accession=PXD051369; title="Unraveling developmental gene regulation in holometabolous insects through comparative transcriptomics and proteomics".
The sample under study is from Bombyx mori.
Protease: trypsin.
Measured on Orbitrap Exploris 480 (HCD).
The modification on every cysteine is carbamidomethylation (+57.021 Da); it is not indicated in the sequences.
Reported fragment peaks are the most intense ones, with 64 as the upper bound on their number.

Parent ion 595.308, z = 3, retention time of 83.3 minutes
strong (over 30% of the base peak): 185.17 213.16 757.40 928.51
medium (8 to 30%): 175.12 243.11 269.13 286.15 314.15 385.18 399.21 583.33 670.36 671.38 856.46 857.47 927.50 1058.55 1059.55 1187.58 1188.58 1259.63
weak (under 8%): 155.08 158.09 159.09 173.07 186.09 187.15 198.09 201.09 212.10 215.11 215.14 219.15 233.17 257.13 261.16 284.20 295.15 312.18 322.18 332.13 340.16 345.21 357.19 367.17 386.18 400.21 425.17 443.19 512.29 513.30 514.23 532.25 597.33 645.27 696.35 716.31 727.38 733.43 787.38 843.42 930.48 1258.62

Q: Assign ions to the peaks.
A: 175.12: y1 +R, 312.18: y2 +H, 399.21: y3 +S, 512.29: y4 +L, 583.33: y5 +A, 670.36: y6 +S, 757.40: y7 +S, 856.46: y8 +V, 927.50: y9 +A, 1058.55: y10 +M, 1187.58: y11 +E, 1258.62: y12 +A, 213.16: b2 +LV, 284.20: b3 +A, 597.33: b8, 158.09: y1-NH3, 295.15: y2-NH3, 185.17: a2, 186.09: AGG internal, 201.09: AE internal, 243.11: AGGG internal, 257.13: GGAA internal, 332.13: AEM internal, 857.47: y8 isotope, 928.51: y9 isotope

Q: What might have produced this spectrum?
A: LVAGGGAAEMAVSSALSHR - 0.99

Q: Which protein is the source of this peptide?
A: T-complex protein 1 subunit gamma (101744569, A0A8R1WM51), residues 408 to 426.

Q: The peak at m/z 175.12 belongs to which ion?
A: You are looking at y1 at m/z 175.12, which corresponds to the last residue (R), charge 1+.

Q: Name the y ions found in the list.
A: y1, y2, y3, y4, y5, y6, y7, y8, y9, y10, y11 and y12.